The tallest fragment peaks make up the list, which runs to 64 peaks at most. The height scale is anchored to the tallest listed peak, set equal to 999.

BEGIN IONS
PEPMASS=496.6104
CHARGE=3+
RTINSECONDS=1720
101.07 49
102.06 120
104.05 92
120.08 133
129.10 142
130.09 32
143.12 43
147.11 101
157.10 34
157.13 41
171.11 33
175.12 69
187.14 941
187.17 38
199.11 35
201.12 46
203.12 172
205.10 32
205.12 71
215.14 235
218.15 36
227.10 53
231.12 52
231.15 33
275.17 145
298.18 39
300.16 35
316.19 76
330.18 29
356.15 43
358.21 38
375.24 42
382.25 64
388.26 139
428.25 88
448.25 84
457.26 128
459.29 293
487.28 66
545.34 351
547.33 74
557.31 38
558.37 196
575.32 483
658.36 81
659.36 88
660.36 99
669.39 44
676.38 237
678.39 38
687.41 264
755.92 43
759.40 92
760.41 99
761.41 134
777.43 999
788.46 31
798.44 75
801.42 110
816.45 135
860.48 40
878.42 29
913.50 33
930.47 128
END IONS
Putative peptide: KLADFPEEVALGAK [0.99]
Calculated mass: 1486.8031 Da
Error: +4.2 ppm
Explained intensity: 40%
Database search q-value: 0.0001
From protein: Arginine--tRNA ligase (argS, A0A1M6KBN1)
Position in protein: 481-494
Residues whose order the peaks leave open: K1-D4
Fragment assignments: immonium E (102.06), immonium F (120.08), y(1)-H2O (129.10), y(1)-NH3 (130.09), y(1) (147.11), y(2)-NH3 (201.12), y(2) (218.15), y(3) (275.17), internal-LAD (300.16), internal-PEE (356.15), y(4) (388.26), b(4) (428.25), y(9)-H2O^2+ (448.25), y(9)^2+ (457.26), y(5) (459.29), a(5) (547.33), b(5)-H2O (557.31), y(6) (558.37), b(5) (575.32), y(7)-H2O (669.39), y(7) (687.41), y(8)-H2O (798.44), b(7) (801.42), y(8) (816.45), y(9) (913.50), b(8) (930.47)
Further peaks fit a co-eluting peptide: TITMGISLR, 2+, precursor 496.29. Ions: y(1) (175.12), b(2) (215.14), b(3) (316.19), y(3) (375.24), y(5) (545.34), y(6) (676.38), y(7) (777.43)

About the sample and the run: The sample was obtained from Desulfofundulus sp. TPOSR. Experimental condition: strain: TPOSR (DSM 110707); genome: GCF_011393055.1; material: cells; treatment: lactate (20 mM) as electron donor; time: mid-exponential phase. Proteins were cut into peptides with trypsin. Tandem mass spectra were obtained on Orbitrap Exploris 480 by means of HCD fragmentation.